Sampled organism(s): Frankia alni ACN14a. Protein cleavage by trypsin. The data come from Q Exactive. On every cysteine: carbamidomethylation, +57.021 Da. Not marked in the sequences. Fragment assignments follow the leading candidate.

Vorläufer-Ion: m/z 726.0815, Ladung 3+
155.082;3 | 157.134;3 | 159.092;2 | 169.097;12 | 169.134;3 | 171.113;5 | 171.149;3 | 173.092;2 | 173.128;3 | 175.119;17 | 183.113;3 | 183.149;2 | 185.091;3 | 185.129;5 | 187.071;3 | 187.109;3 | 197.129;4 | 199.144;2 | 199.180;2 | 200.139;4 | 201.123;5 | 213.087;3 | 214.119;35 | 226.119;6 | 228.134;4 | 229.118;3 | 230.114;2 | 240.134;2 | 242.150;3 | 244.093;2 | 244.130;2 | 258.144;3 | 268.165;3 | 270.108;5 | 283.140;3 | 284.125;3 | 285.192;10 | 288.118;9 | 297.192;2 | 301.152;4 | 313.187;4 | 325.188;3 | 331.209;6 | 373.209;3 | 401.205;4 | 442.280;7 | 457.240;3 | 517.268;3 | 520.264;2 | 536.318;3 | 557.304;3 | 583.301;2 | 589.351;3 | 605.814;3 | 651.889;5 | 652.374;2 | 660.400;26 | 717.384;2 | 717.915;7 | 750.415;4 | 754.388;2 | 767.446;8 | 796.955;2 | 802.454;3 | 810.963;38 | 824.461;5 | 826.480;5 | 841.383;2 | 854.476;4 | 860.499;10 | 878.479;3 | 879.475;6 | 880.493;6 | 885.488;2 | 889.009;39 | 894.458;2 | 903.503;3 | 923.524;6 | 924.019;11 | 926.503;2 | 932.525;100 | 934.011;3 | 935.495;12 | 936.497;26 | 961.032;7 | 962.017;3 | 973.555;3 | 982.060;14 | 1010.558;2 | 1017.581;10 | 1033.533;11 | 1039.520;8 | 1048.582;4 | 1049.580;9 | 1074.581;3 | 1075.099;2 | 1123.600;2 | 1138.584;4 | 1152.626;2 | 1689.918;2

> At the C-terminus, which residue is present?
Arginine, i.e. R.

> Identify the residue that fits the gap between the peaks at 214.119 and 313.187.
Spacing 99.068 -> valine (V), residue mass 99.068.

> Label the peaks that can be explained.
y1 = 175.119, y11(2+) = 660.400, y12(2+) = 717.915, y13(2+) = 767.446, y14(2+) = 810.963, y15(2+) = 860.499, y16(2+) = 889.009, y17(2+) = 932.525, y18(2+) = 982.060, y19(2+) = 1017.581, b3 = 214.119, b4 = 313.187, b6 = 457.240, y11-NH3(2+) = 651.889, y14-NH3(2+) = 802.454, y16-NH3(2+) = 880.493, y17-NH3(2+) = 924.019, y18-NH3(2+) = 973.555, a4 = 285.192, int(LA-CO) = 157.134, int(VS-H2O) = 169.097, int(AV) = 171.113, int(LA) = 185.129, int(VS) = 187.109, int(VSG-H2O) = 226.119, int(AVS-H2O) = 240.134, int(QL) = 242.150, int(DQ) = 244.093, int(VSG) = 244.130, int(AVS) = 258.144

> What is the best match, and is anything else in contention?
AAAVSGVSVDQLHELLAAIRR
Conf.: firm
Likely interfering peptide: ATDLLGGAVDYVVR, 2+, precursor 724.89. Ions: b2 = 173.092, b3 = 288.118, b4 = 401.205, y4 = 536.318, y6 = 750.415, y8 = 878.479, y9 = 935.495, y10 = 1048.582